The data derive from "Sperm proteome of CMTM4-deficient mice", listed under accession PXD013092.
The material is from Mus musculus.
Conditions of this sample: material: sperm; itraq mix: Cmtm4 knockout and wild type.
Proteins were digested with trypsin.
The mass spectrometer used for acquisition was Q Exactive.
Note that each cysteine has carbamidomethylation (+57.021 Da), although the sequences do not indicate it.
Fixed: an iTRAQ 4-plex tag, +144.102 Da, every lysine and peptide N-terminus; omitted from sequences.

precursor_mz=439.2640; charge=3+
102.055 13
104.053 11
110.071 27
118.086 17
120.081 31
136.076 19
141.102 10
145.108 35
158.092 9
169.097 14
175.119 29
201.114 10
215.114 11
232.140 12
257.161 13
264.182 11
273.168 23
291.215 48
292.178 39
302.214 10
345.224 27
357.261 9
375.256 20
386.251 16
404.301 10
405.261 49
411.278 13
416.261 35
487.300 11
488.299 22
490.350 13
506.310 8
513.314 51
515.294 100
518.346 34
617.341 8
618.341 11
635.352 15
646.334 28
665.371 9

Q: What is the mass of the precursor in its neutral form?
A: Neutral mass = 3 × (m/z − 1.00728) = 1314.770 Da.

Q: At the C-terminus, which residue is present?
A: Arginine, R.

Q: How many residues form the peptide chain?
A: Length: 11 residues.

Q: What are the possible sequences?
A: {"FLLPSTPALGR": "99%"}

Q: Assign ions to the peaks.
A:
120.081 → imm(F)
141.102 → internal PA-CO
145.108 → whole tag
158.092 → y1-NH3
169.097 → internal PA
175.119 → y1
215.114 → y2-NH3
232.140 → y2
257.161 → y5(2+)
264.182 → a1
292.178 → b1
345.224 → y3
405.261 → b2
416.261 → y4
490.350 → a3
513.314 → y5
518.346 → b3

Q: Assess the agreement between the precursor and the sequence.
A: Taking 439.2667 as the calculated m/z, the error equals -6.1 ppm.

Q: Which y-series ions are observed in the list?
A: y1, y2, y3, y4 and y5.

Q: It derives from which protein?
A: Choline transporter-like protein 4 (Slc44a4, Q91VA1), residues 167 to 177.

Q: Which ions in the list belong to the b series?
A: b1, b2 and b3.